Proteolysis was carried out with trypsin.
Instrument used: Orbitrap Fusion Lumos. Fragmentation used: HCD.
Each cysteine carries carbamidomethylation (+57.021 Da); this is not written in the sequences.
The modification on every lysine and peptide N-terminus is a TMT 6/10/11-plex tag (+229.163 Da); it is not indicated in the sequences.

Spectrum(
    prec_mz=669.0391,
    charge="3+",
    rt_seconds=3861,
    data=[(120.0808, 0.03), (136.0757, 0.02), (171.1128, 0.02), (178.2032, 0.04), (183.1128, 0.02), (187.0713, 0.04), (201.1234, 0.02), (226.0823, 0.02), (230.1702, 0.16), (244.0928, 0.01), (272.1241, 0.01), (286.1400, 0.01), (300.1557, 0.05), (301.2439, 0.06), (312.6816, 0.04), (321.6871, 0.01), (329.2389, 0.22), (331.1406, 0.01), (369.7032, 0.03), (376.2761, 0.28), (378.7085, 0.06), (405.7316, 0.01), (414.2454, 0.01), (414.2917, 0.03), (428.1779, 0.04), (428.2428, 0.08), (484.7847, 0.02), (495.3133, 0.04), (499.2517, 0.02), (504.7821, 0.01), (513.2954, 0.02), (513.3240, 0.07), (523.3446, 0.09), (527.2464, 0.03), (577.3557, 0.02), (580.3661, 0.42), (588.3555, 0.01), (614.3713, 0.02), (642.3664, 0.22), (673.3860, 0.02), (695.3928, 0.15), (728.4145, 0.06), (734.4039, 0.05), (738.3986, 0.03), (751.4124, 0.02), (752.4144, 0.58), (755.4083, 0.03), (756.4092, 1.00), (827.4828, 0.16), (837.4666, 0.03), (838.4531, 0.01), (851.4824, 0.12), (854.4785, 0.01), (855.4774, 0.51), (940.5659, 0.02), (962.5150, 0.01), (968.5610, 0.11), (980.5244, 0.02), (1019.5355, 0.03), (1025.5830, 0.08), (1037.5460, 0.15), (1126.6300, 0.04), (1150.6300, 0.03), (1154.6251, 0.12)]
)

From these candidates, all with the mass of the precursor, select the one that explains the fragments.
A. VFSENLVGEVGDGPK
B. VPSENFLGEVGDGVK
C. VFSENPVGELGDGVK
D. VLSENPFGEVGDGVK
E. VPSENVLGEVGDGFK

Answer: E
Matched b and y ions per candidate: 2 for A, 5 for B, 2 for C, 2 for D and 17 for E.

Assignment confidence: 0.99
Ions assigned:
m/z 376.28: y1
m/z 523.34: y2
m/z 580.37: y3
m/z 695.39: y4
m/z 752.41: y5
m/z 851.48: y6
m/z 980.52: y7
m/z 1037.55: y8
m/z 1150.63: y9
m/z 329.24: b1
m/z 513.32: b3
m/z 642.37: b4
m/z 756.41: b5
m/z 855.48: b6
m/z 968.56: b7
m/z 1025.58: b8
m/z 1154.63: b9
m/z 734.40: y5-H2O
m/z 962.52: y7-H2O
m/z 1019.54: y8-H2O
m/z 495.31: b3-H2O
m/z 738.40: b5-H2O
m/z 837.47: b6-H2O
m/z 838.45: b6-NH3
m/z 301.24: a1
m/z 614.37: a4
m/z 728.41: a5
m/z 827.48: a6
m/z 940.57: a7
m/z 1126.63: a9
m/z 171.11: int(LG)
m/z 187.07: int(GE)
m/z 226.08: int(EN-H2O)
m/z 244.09: int(EN)
m/z 272.12: int(VGD)
m/z 286.14: int(GEV)
m/z 300.16: int(LGE)
m/z 428.18: int(PSEN)
m/z 527.25: int(PSENV)
m/z 120.08: imm(F)
m/z 230.17: intact tag